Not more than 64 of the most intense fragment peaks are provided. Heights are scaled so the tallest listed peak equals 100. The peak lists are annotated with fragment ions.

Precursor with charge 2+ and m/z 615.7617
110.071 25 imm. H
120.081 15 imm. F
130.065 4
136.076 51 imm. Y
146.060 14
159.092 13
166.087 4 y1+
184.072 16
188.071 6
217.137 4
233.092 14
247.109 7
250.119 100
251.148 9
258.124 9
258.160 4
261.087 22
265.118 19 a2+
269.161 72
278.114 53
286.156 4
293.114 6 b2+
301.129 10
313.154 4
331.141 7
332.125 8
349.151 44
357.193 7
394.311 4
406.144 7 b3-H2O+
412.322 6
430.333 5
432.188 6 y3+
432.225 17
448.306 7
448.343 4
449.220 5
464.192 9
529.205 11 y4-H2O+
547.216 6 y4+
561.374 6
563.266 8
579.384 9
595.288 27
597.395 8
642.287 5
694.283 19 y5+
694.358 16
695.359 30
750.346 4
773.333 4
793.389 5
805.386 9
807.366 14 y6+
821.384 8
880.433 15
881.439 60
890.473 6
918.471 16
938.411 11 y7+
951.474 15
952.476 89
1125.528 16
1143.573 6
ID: EYMIFDHEF
Confidence: high
Modifications: none
Elemental formula: C58H75N11O17S
Theoretical neutral mass: 1229.5063 Da
Error: +2.1 ppm
Matched intensity: 19%
Bonds covered: 6 of 8
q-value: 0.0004
Measured neutral mass: 1229.509 Da
Probable co-eluting peptide: NYAWVYYHL/2 at m/z 614.79, with y2+ 269.161, b2+ 278.114, b3+ 349.151, y3+ 432.225, y4+ 595.288, y5+ 694.358, y6+ 880.433, y7+ 951.474

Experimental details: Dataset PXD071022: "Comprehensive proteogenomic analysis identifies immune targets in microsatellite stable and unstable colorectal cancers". The biological material was derived from Homo sapiens. Sample details: material: primary tumor tissue (large intestine); clinical group: colorectal adenocarcinoma; extract: HLA class I peptides (W6/32 immunoprecipitation). There was no protease digestion in this experiment. These spectra were measured on Orbitrap Ascend.